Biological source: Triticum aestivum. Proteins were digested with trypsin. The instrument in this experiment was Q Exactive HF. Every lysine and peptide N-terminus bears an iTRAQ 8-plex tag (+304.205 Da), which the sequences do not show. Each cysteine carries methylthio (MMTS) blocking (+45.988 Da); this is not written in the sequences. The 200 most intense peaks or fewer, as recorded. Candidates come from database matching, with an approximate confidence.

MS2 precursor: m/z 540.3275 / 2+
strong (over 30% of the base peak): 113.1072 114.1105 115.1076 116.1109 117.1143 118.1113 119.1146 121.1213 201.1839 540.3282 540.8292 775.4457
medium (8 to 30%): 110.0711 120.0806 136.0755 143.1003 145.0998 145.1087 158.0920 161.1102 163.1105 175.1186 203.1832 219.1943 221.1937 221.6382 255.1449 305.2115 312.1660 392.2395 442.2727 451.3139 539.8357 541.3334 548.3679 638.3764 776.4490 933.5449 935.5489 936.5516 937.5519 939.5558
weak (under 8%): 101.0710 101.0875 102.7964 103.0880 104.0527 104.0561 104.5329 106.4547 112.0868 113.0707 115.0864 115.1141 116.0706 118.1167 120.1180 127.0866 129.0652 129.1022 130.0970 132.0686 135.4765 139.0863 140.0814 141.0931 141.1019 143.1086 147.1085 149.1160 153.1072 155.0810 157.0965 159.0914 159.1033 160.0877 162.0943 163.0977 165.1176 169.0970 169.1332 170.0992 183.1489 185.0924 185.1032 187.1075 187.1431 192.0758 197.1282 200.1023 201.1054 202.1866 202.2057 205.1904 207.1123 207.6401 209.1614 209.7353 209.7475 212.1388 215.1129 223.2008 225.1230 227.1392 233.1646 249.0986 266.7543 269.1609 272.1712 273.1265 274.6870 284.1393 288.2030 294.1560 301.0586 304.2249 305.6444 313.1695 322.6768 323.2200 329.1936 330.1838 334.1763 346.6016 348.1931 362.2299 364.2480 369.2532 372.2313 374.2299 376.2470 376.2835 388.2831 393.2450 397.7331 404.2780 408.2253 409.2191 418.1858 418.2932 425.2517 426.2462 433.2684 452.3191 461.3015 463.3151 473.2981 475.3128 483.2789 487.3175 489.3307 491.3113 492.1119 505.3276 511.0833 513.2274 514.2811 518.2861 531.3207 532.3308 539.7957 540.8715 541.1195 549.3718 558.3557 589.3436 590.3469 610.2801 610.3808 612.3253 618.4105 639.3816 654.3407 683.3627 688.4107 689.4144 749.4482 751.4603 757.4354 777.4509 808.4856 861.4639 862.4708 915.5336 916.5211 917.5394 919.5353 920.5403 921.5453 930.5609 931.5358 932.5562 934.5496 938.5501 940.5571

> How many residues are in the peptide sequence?
The peptide has 7 residues.

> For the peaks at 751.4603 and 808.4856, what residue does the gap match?
gap=57.0253; residue=glycine (G); residue mass=57.0215

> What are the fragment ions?
y1 +R 175.1186; y2 +P 272.1712; y3 +G 329.1936; y4 +L 442.2727; y4^2 221.6382; y5 +F 589.3436; y6 +V 688.4107; b1 +S 392.2395; b2 +V 491.3113; b3 +F 638.3764; b4 +L 751.4603; b5 +G 808.4856; y1-NH3 158.0920; y2-NH3 255.1449; y3-NH3 312.1660; y4-NH3 425.2517; b2-H2O 473.2981; a1 364.2480; a2 463.3151; a3 610.3808; precursor-H2O^2 531.3207; precursor^2 540.3282; imm R-NH3 112.0868; whole tag 305.2115; reporter 113.1072; reporter 114.1105; reporter 115.1076; reporter 115.1141; reporter 116.1109; reporter 117.1143; reporter 118.1113; reporter 118.1167; reporter 119.1146; reporter 120.1180; reporter 121.1213; y3-NH3 iso1 313.1695; b1 iso1 393.2450; precursor^2 iso1 540.8292; precursor^2 iso2 541.3334; y5 iso1 590.3469; b3 iso1 639.3816; y6 iso1 689.4144

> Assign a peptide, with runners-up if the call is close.
SVFLGPR - high, 99%

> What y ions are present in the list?
y1, y2, y3, y4, y5 and y6.

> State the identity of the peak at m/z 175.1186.
The peak at m/z 175.1186 belongs to y1, i.e. the last residue (R), charge 1+.

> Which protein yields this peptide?
Glycosyltransferase (A0A3B5Y3S1), residues 142 to 148; the same sequence is also encoded elsewhere (other genes: 2).

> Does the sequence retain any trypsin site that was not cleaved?
None present.